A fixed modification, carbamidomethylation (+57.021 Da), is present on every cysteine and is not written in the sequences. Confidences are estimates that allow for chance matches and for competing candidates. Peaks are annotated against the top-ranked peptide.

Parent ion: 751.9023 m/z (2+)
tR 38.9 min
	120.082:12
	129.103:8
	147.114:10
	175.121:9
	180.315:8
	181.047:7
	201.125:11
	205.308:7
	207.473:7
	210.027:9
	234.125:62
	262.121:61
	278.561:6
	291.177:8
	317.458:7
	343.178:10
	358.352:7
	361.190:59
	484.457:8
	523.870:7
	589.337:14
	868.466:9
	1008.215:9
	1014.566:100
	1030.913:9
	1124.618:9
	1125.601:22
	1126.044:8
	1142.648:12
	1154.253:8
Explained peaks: 147.114 (y1+ +K) | 589.337 (y5+) | 1014.566 (y9+) | 262.121 (b2+ +NF) | 361.190 (b3+ +V) | 129.103 (y1-H2O+) | 1124.618 (y10-H2O+) | 1125.601 (y10-NH3+) | 343.178 (b3-H2O+) | 234.125 (a2+) | 120.082 (imm F)
Likeliest peptide: NFVQPTNINNTLK (confidence 90%)
Elemental formula: C66H107N19O21
Theoretical neutral mass: 1501.7889 Da
Mass error: +0.8 ppm
Matched intensity: 70%
Cleavages seen: 5 of 12
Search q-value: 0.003
From protein: Chromodomain-helicase-DNA-binding protein 7 (LOC113501251, A0A7E5WBN9)
Residues: 548-560
Stretches of unproven order: N1-F2, P5-I8, N9-L12

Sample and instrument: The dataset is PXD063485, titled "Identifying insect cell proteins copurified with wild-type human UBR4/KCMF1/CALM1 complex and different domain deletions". The sample was sourced from Trichoplusia ni. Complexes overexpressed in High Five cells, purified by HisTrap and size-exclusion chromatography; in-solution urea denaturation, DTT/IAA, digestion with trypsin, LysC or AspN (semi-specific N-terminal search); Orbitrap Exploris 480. Cleavage enzyme: trypsin. Tandem mass spectra were obtained on Orbitrap Exploris 480 by means of HCD fragmentation.